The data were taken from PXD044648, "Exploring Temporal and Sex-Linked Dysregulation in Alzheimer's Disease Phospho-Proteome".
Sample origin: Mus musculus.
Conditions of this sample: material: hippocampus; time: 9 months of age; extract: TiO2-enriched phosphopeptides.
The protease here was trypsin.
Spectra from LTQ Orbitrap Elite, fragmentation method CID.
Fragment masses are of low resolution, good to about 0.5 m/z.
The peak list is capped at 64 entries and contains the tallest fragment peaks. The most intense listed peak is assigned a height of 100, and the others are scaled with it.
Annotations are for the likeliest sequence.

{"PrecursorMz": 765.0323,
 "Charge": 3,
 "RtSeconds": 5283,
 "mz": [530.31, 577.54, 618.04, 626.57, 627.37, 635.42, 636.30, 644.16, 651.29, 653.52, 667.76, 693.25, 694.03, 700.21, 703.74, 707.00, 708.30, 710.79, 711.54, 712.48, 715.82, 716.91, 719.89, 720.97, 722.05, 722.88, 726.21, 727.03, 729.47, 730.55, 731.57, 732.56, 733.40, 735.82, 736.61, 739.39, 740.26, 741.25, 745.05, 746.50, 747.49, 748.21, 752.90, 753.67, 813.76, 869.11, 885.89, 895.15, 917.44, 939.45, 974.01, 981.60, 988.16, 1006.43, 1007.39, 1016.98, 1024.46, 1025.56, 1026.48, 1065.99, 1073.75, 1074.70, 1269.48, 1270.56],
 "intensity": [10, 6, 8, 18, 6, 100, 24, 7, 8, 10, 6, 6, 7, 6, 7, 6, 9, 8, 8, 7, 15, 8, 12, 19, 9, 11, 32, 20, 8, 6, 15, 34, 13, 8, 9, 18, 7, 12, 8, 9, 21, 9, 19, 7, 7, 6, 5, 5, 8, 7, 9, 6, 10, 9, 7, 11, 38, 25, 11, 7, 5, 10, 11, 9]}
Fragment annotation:
m/z 988.16: y8
m/z 530.31: y9^2
m/z 1269.48: y11
m/z 635.42: y11^2
m/z 644.16: b7
m/z 1024.46: b11
m/z 618.04: b13^2
m/z 653.52: b14^2
m/z 703.74: b15^2
m/z 747.49: b16^2
m/z 739.39: b8-H2O
m/z 1006.43: b11-H2O
m/z 732.56: prec-H3PO4^3
m/z 740.26: b8-H2O+i
m/z 1007.39: b11-H2O+i
m/z 1025.56: b11+i
m/z 1270.56: y11+i
Candidate sequences:
1) EAGALDSLPGIPLATSS(+79.97)EDLEK 65%
2) EAGALDSLPGIPLATS(+79.97)SEDLEK 20%
3) EAGALDSLPGIPLAT(+79.97)SSEDLEK 5%
Too few site-determining ions to place the modification firmly.
Protein's organism: Mus musculus